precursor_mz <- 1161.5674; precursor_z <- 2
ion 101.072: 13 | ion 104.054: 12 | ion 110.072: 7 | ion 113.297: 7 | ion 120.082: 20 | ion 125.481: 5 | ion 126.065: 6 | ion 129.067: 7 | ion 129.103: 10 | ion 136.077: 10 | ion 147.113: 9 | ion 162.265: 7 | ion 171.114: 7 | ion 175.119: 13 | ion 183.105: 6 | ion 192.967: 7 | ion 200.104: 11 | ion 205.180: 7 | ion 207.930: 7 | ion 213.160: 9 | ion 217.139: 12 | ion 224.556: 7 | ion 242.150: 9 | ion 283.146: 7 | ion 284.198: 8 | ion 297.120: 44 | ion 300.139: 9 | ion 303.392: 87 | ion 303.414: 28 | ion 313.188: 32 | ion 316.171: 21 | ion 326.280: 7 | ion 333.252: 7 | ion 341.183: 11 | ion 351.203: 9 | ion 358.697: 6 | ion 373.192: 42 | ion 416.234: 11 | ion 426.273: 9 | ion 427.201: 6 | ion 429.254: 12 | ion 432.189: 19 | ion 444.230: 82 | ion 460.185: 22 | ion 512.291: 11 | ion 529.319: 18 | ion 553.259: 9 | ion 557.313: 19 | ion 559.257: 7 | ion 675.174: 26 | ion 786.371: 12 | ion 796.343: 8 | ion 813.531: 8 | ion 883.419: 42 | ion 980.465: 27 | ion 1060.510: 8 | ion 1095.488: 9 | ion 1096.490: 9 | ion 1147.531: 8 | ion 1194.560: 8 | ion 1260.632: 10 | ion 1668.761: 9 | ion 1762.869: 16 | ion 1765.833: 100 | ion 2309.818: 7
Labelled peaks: 175.119 -> y1 +R, 553.259 -> y4 +AFC(cam), 796.343 -> y6 +NE, 980.465 -> y8 +AL, 1095.488 -> y9 +D, 1194.560 -> y10 +V, 786.371 -> y13++ +TEF, 1668.761 -> y14 +P, 1765.833 -> y15 +P, 883.419 -> y15++, 373.192 -> b3 +MLQ, 444.230 -> b4 +A, 557.313 -> b5 +L, 427.201 -> b4-NH3, 217.139 -> a2, 416.234 -> a4, 529.319 -> a5, 200.104 -> internal-QA, 242.150 -> internal-LQ, 313.188 -> internal-LQA, 426.273 -> internal-LQAL, 101.072 -> imm(Q), 104.054 -> imm(M), 120.082 -> imm(F), 1096.490 -> y9 isotope
Putative IDs:
* MLQALPPTEFVDALNEAFC(cam)R, confident, 99%
PTMs: carbamidomethylation on C19
Formula: C103H160N26O31S2
Precursor error: +0.8 ppm
Explained intensity: 51%
Bond coverage: 11 of 19
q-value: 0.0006
Organism: Drosophila melanogaster
Neutral mass: 2321.120 Da

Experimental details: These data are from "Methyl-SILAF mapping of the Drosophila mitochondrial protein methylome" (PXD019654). The sample was sourced from Drosophila melanogaster. For digestion, trypsin was used. Fragmentation by HCD.